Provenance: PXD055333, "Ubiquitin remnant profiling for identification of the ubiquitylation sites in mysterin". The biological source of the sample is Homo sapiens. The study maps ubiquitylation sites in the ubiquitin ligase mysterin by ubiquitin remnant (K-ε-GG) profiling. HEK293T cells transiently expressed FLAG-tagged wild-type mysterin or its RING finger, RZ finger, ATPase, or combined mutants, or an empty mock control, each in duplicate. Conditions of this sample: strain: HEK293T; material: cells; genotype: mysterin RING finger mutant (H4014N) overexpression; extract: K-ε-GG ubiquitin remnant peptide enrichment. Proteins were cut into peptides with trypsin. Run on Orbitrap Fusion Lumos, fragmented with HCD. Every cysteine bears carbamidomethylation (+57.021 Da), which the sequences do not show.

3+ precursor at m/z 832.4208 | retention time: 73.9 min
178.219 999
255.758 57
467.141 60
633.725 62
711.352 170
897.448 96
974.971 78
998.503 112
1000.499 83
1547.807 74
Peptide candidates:
1. DK[+114.0429]VLTAEELNAAQTSVAYGCIK - uncertain, 60%
Peak identities: 711.35: y6, 897.45: y8, 998.50: y9, 1000.50: b8